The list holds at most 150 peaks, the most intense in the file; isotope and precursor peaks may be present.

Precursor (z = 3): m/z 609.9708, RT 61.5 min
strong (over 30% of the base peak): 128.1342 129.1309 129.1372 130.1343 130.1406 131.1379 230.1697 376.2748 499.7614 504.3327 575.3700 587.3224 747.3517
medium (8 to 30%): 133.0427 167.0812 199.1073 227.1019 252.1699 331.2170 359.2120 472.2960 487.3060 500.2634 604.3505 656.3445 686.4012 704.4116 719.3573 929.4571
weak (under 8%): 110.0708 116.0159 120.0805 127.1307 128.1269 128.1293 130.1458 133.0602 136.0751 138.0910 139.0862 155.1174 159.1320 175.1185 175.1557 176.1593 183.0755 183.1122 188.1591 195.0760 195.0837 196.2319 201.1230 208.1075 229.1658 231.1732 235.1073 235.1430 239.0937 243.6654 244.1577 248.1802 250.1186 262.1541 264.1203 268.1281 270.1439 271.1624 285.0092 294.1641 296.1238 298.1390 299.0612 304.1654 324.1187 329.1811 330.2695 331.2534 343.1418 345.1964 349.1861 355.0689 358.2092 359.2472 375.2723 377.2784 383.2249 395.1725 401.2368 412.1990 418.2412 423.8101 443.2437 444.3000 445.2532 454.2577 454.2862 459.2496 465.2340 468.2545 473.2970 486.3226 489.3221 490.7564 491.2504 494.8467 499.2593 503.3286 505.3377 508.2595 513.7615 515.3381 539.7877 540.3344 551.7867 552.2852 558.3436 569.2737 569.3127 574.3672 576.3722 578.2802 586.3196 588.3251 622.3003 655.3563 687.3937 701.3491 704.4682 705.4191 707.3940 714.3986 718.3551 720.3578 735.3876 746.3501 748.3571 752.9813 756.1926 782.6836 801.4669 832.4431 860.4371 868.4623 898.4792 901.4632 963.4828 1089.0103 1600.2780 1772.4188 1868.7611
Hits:
* (tmt)-EIDC(cam)LS(ph)PEAQK(tmt)	99%
Modified residues: a TMT 6/10/11-plex tag on the N-terminus, carbamidomethylation on C4, phosphorylation on S6 and a TMT 6/10/11-plex tag on K11; Theoretical neutral mass: 1826.8891 Da; Error: +0.8 ppm; Cleavages seen: 10 of 10; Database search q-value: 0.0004; From protein: Leucine-rich repeat flightless-interacting protein 1 (LRRFIP1, Q32MZ4); Location: 11-21
Fragment annotation:
tag reporter	127.1307
tag reporter	128.1269
tag reporter	128.1293
tag reporter	128.1342
tag reporter	129.1309
tag reporter	129.1372
tag reporter	130.1343
tag reporter	130.1406
tag reporter	130.1458
tag reporter	131.1379
Imm-C(cam)	133.0427
PE-CO internal	199.1073
PE internal	227.1019
cleaved tag	230.1697
cleaved tag iso1	231.1732
y2-NH3²⁺	244.1577
PEA internal	298.1390
a1	331.2170
b1	359.2120
y1-NH3	359.2472
y1	376.2748
y1 iso1	377.2784
y5²⁺	401.2368
a2	444.3000
b2-H2O	454.2862
b2	472.2960
b2 iso1	473.2970
y2-H2O	486.3226
y2-NH3	487.3060
y2	504.3327
y2 iso1	505.3377
y3-NH3	558.3436
b3-H2O	569.3127
y3	575.3700
y3 iso1	576.3722
b3	587.3224
b3 iso1	588.3251
y4-H2O	686.4012
y4	704.4116
y4 iso1	705.4191
a4	719.3573
a4 iso1	720.3578
b4	747.3517
b4 iso1	748.3571
y5	801.4669
a5	832.4431
b5	860.4371
b6-H3PO4	929.4571

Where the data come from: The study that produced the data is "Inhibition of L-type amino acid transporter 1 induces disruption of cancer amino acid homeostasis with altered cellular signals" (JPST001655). The biological material was derived from Homo sapiens. Conditions of this sample: material: biliary tract cancer cells; strain: KKU-055; time: 30 min; extract: Fe(III)-IMAC phosphopeptide enrichment. Digestion enzyme: trypsin. Tandem mass spectra were obtained on Q Exactive.